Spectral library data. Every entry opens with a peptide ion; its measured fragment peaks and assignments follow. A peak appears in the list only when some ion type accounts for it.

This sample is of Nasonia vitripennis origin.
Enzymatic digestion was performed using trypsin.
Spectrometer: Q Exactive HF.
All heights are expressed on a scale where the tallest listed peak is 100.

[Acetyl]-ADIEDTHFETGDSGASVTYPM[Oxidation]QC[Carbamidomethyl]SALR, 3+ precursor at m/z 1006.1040
[314.169, 9%] a3
[342.164, 10%] b3
[373.153, 2%] int(PM[Oxidation]Q)
[446.269, 3%] y4
[457.726, 3%] y8-CH4SO 2+
[471.203, 5%] b4
[489.726, 44%] y8 2+
[571.256, 10%] y9 2+
[606.304, 4%] y5
[687.267, 3%] b12 2+
[734.361, 4%] y6
[750.290, 9%] b14-H2O 2+
[759.300, 4%] b14 2+
[794.831, 2%] b15 2+
[824.327, 8%] b7
[881.391, 5%] y7
[914.447, 59%] y8-CH4SO
[938.394, 8%] b18 2+
[971.403, 9%] b8
[978.449, 100%] y8
[1077.507, 13%] y9-CH4SO
[1100.448, 34%] b9
[1141.500, 27%] y9
[1178.551, 20%] y10-CH4SO
[1201.500, 15%] b10
[1242.560, 42%] y10
[1258.508, 4%] b11
[1277.626, 3%] y11-CH4SO
[1341.623, 4%] y11
[1373.553, 15%] b12
[1499.578, 3%] b14-H2O
[1517.609, 10%] b14
[1588.634, 14%] b15
[1657.660, 19%] b16-H2O
[2020.847, 4%] b19-H2O
Match probability: 0.99

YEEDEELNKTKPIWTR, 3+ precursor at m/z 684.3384
[175.119, 19%] y1
[183.149, 18%] int(PI-CO)
[211.142, 6%] int(PI)
[259.091, 6%] int(EE)
[265.117, 100%] a2
[276.164, 6%] y2
[293.113, 51%] b2
[328.187, 18%] y5-NH3 2+
[336.693, 8%] y5 2+
[374.119, 8%] int(EED)
[422.151, 6%] b3
[462.245, 12%] y3
[572.337, 7%] y9 2+
[628.880, 10%] y10 2+
[672.382, 79%] y5
[693.404, 13%] y11 2+
[748.904, 6%] y12-H2O 2+
[749.416, 8%] y12-NH3 2+
[757.919, 26%] y12 2+
[800.481, 12%] y6
[815.433, 36%] y13 2+
[870.947, 23%] y14-H2O 2+
[871.447, 32%] y14-NH3 2+
[879.953, 96%] y14 2+
[901.526, 24%] y7
[935.475, 12%] y15-H2O 2+
[944.475, 44%] y15 2+
[1029.629, 8%] y8
[1143.679, 9%] y9
Match probability: 0.99

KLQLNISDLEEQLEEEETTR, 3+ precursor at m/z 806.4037
[175.119, 27%] y1
[200.139, 9%] int(LN-CO)
[201.123, 19%] int(IS)
[215.139, 20%] int(LE-CO)
[228.135, 10%] int(LN)
[240.098, 23%] int(EQ-H2O)
[241.081, 19%] int(EE-H2O)
[242.150, 16%] int(LQ)
[243.133, 23%] int(LE)
[258.108, 16%] int(EQ)
[259.091, 20%] int(EE)
[276.165, 20%] y2
[316.150, 9%] int(ISD)
[370.244, 10%] b3
[377.214, 30%] y3
[445.191, 9%] int(SDLE)
[483.328, 13%] b4
[506.256, 36%] y4
[558.759, 10%] y9-H2O 2+
[577.819, 9%] b10 2+
[580.340, 10%] b5-NH3
[597.366, 10%] b5
[617.284, 8%] y5-H2O
[635.297, 49%] y5
[642.343, 11%] b11 2+
[693.433, 7%] b6-NH3
[710.456, 28%] b6
[746.321, 16%] y6-H2O
[764.338, 98%] y6
[797.477, 12%] b7
[875.369, 25%] y7-H2O
[912.513, 72%] b8
[988.452, 9%] y8-H2O
[1006.466, 100%] y8
[1025.608, 49%] b9
[1117.509, 21%] y9-NH3
[1134.527, 34%] y9
[1154.639, 60%] b10
[1245.563, 8%] y10-H2O
[1263.571, 26%] y10
[1283.683, 28%] b11
[1392.601, 9%] y11
[1411.739, 24%] b12
Match probability: 0.99

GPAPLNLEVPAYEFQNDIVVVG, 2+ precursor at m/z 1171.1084
[175.107, 4%] y2
[226.119, 6%] b3
[325.186, 10%] int(PLN)
[343.160, 8%] int(NDI)
[357.175, 4%] int(NLE)
[358.135, 10%] int(QND)
[438.270, 7%] int(PLNL)
[442.228, 6%] int(NDIV)
[461.203, 11%] int(PAYE)
[471.218, 3%] int(QNDI)
[505.203, 16%] int(FQND)
[533.272, 8%] b6-NH3
[550.295, 9%] b6
[567.314, 15%] int(PLNLE)
[646.357, 15%] b7-NH3
[663.383, 9%] b7
[666.382, 19%] int(PLNLEV)
[774.413, 6%] b8-H2O
[775.403, 13%] b8-NH3
[792.425, 15%] b8
[873.488, 14%] b9-H2O
[874.471, 35%] b9-NH3
[891.493, 100%] b9
[1059.586, 14%] b11
[1162.093, 19%] p-H2O 2+
[1222.648, 18%] b12
[1351.690, 27%] b13
[1498.756, 10%] b14
[1626.808, 5%] b15
[1855.898, 8%] b17
Match probability: 0.99

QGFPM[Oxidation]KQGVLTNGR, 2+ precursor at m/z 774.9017
[120.081, 14%] imm. F
[175.119, 23%] y1
[186.088, 5%] b2
[333.154, 18%] b3
[373.189, 7%] int(PM[Oxidation]K)
[408.189, 11%] b7-H2O 2+
[447.227, 13%] y4
[560.313, 20%] y5
[576.825, 29%] y11-CH4SO 2+
[608.824, 54%] y11 2+
[716.405, 35%] y7
[742.903, 46%] p-CH4SO 2+
[765.893, 43%] p-H2O 2+
[766.388, 100%] p-NH3 2+
[844.465, 29%] y8
[972.563, 13%] y9
[1152.644, 16%] y11-CH4SO
[1216.639, 22%] y11
Match probability: 0.99